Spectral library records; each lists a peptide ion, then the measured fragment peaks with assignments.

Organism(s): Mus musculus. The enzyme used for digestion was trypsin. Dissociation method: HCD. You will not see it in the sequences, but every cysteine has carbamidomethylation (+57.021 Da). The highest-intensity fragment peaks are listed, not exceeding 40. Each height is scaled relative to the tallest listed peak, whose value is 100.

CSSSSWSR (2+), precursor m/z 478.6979
796.358 <46> [y7]
778.347 <7> [y7-H2O]
760.338 <5>
715.384 <6>
709.326 <100> [y6]
691.315 <10> [y6-H2O]
622.294 <41> [y5]
535.263 <37> [y4]
485.294 <7>
469.694 <8> [p-H2O++]
448.230 <17> [y3]
336.665 <8>
335.102 <6> [b3]
329.193 <5>
317.091 <12> [b3-H2O]
262.151 <17> [y2]
248.070 <22> [b2]
245.124 <7> [y2-NH3]
243.151 <37>
231.043 <5>
230.059 <10> [b2-H2O]
226.082 <6>
220.075 <46> [a2]
203.048 <13>
202.064 <8>
185.038 <5>
175.119 <29> [y1]
175.054 <14>
161.038 <7>
159.092 <11> [immonium W]
158.027 <5>
157.061 <30>
139.050 <6>
135.122 <11>
133.043 <48> [a1]
129.102 <7>
129.066 <17>
116.017 <9>
111.056 <9>
110.072 <13>
Confidence: 99%

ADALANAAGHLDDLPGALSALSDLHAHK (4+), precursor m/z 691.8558
1203.575 <12>
1191.646 <11> [y11]
1162.589 <9>
1091.546 <9>
1078.563 <45> [y10]
991.530 <23> [y9]
978.462 <33>
920.493 <32> [y8]
907.423 <16>
865.378 <9>
807.409 <45> [y7]
720.378 <13> [y6]
708.883 <20> [y14++]
605.352 <15> [y5]
602.290 <19>
566.771 <14>
539.785 <12> [y10++]
492.267 <13> [y4]
408.224 <9>
371.192 <14> [b4]
355.208 <13> [y3]
343.197 <11> [a4]
339.203 <11> [internal-LPGA]
325.187 <25>
311.207 <8>
305.579 <8>
305.556 <8>
284.172 <16> [y2]
258.108 <100> [b3]
254.150 <9>
226.118 <34> [internal-PGA]
212.103 <10>
187.071 <69> [b2]
185.128 <17> [internal-AL]
159.076 <29> [a2]
157.133 <29> [internal-AL-CO]
155.081 <23> [internal-PG]
147.113 <9> [y1]
141.066 <35>
110.072 <16> [immonium H]
Confidence: 99%

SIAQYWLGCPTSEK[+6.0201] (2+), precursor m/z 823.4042
1246.588 <26> [y10]
1179.622 <14>
1083.525 <42> [y9]
931.500 <13>
897.446 <51> [y8]
818.420 <14>
784.361 <87> [y7]
727.339 <13> [y6]
719.351 <20>
655.367 <10>
567.309 <87> [y5]
549.299 <10> [y5-H2O]
525.304 <16>
507.294 <12>
426.237 <9>
400.219 <11> [b4]
369.208 <16> [y3]
363.167 <12> [internal-AQY]
350.150 <12> [internal-YW]
305.566 <21>
298.177 <10>
289.187 <12>
272.160 <21> [b3]
249.124 <21>
221.129 <21>
205.035 <10>
201.124 <71> [b2]
200.103 <49> [internal-AQ]
183.077 <10>
175.119 <11>
173.129 <100> [a2]
159.092 <26> [immonium W]
153.133 <9> [y1]
136.076 <18> [immonium Y]
135.123 <8> [y1-H2O]
129.103 <13>
120.081 <19>
118.999 <8>
110.072 <9>
101.072 <15> [immonium Q]
Confidence: 99%

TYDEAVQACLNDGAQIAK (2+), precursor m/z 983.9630
1387.697 <22> [y13]
1288.632 <38> [y12]
1271.607 <36> [y12-NH3]
1188.710 <16>
1160.573 <60> [y11]
1089.535 <49> [y10]
929.505 <23> [y9]
904.469 <16>
817.439 <15>
816.420 <32> [y8]
702.377 <20> [y7]
679.292 <14> [b6]
661.283 <20> [b6-H2O]
587.351 <60> [y6]
580.224 <38> [b5]
562.213 <45> [b5-H2O]
509.187 <20> [b4]
491.177 <17> [b4-H2O]
479.177 <16> [internal-YDEA]
459.292 <20> [y4]
408.140 <17> [internal-YDE]
399.151 <18>
380.145 <55> [b3]
377.182 <15>
359.171 <19>
331.234 <15> [y3]
316.114 <100> [internal-DEA]
305.568 <25>
279.097 <20> [internal-YD]
265.118 <30> [b2]
245.077 <47> [internal-DE]
237.123 <73> [a2]
228.135 <17> [internal-VQ]
218.150 <39> [y2]
171.149 <15>
147.113 <22> [y1]
136.076 <26> [immonium Y]
129.102 <16> [y1-H2O]
120.081 <15>
101.071 <24> [immonium Q]
Confidence: 99%